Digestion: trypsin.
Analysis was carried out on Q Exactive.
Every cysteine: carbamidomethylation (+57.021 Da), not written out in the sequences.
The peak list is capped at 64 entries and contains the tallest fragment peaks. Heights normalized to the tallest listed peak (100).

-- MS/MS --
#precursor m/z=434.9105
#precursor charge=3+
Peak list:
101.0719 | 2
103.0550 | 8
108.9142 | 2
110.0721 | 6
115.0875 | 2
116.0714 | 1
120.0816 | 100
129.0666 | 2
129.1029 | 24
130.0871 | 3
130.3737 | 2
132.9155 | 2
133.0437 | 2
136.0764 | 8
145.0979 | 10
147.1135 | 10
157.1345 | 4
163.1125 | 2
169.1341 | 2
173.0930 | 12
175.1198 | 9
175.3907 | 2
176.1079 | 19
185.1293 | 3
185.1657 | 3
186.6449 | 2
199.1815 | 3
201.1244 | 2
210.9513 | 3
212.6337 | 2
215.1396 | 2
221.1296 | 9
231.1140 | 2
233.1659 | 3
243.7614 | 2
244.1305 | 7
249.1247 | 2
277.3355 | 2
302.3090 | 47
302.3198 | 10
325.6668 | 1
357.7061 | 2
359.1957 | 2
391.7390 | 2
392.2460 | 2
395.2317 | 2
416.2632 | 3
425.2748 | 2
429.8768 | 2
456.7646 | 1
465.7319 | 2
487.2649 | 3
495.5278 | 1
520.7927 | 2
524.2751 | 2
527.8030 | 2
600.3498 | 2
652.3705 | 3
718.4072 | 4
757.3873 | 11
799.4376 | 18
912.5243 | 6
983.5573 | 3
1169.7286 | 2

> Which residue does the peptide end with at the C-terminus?
Residue: lysine (K).

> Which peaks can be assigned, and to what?
immonium F 120.08
y1-H2O 129.10
y1-NH3 130.09
y1 147.11
a2 221.13
b2-H2O 231.11
int(TAA) 244.13
b2 249.12
int(KET) 359.20
y3 395.23
y7(2+) 456.76
y4 524.28
y9(2+) 527.80
y5 652.37
y6 799.44
y7 912.52
y8 983.56

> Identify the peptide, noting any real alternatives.
FTAAIFKETFK (very strong, 99%)

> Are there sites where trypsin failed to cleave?
Missed cleavage count: 1; located after K7.

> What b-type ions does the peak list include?
b2.

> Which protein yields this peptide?
Alpha-1,3/1,6-mannosyltransferase ALG2 (ALG2, A0AAA9T9B7), residues 179 to 189.